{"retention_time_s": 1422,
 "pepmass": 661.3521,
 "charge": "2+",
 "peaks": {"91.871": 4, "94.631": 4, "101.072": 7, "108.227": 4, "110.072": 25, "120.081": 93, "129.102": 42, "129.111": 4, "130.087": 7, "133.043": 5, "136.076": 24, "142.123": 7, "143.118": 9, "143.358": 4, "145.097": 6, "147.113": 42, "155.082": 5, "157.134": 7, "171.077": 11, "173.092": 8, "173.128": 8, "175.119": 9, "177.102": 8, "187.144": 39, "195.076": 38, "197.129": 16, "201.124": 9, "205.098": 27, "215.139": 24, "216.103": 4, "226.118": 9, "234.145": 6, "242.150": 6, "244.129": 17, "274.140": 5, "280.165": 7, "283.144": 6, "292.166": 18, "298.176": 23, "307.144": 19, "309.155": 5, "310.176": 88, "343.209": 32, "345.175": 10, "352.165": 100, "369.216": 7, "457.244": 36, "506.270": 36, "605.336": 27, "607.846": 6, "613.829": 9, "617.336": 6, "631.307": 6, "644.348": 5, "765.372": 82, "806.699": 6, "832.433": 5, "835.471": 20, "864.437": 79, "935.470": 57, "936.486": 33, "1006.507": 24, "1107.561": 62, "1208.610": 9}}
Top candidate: ITTAAVC(+57.02)VYPAR - 0.99
Molecular formula: C58H96N16O17S; Monoisotopic mass: 1320.6860 Da; Error: +2.8 ppm; Cleavages seen: 10 of 11; Stretches of unproven order: P10-A11
Interpreted peaks: 175.119 y1; 343.209 y3; 506.270 y4; 605.336 y5; 765.372 y6; 864.437 y7; 935.470 y8; 1006.507 y9; 1107.561 y10; 1208.610 y11; 215.139 b2; 197.129 b2-H2O; 298.176 b3-H2O; 369.216 b4-H2O; 187.144 a2; 145.097 int TA-CO; 155.082 int TA-H2O; 173.092 int TA; 226.118 int TAA-H2O; 242.150 int AAV; 244.129 int TAA; 274.140 int TTA; 345.175 int TTAA; 133.043 imm. C(cam); 136.076 imm. Y

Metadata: The sample originates from Homo sapiens. Conditions of this sample: run type: fraction series; strain: Hep3B; material: cells; health: hepatocellular carcinoma; method: Q Exactive, data-dependent LC-MS/MS; fraction: fraction 8. Fragmentation = HCD.